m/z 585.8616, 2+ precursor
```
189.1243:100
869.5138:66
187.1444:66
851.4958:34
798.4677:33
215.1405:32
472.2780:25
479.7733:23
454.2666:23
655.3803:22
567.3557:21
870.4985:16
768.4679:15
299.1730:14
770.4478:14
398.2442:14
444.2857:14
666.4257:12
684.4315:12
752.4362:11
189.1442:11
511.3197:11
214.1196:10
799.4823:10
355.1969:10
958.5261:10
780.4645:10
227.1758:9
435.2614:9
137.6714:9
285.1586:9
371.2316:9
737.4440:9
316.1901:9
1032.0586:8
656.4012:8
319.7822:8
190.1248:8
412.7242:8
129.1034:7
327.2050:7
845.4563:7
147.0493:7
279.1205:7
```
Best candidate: TLTGVLVNAIIG [firm]
PTMs: none
Theoretical neutral mass: 1169.7020 Da
Intensity explained: 69%
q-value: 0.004
Protein: sulfate adenylyltransferase (SAMN02745219_03055, A0A1M6L4S9)
Residues: 222-233
Cleavage: one end was not made by the enzyme
Order not fixed by the main ion series: T1-L2, G4-V5, L6-V7, I11-G12
Annotated peaks:
189.1243 → y2
215.1405 → b2
316.1901 → b3
472.2780 → b5
684.4315 → b7
798.4677 → b8
869.5138 → b9
355.1969 → b4-18
454.2666 → b5-18
567.3557 → b6-18
666.4257 → b7-18
780.4645 → b8-18
851.4958 → b9-18
187.1444 → a2
444.2857 → a5
214.1196 → VN internal
227.1758 → II internal
285.1586 → VNA internal
299.1730 → NAI internal
327.2050 → LVN internal
371.2316 → LTGV internal
398.2442 → LVNA internal

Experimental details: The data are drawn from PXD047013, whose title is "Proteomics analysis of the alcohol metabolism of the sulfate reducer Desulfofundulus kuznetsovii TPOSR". The biological source of the sample is Desulfofundulus sp. TPOSR. Recorded for this sample: strain: TPOSR (DSM 110707); genome: GCF_011393055.1; material: cells; treatment: lactate (20 mM) as electron donor; time: mid-exponential phase. Digestion: trypsin. Fragmentation by HCD; spectra measured on Orbitrap Exploris 480.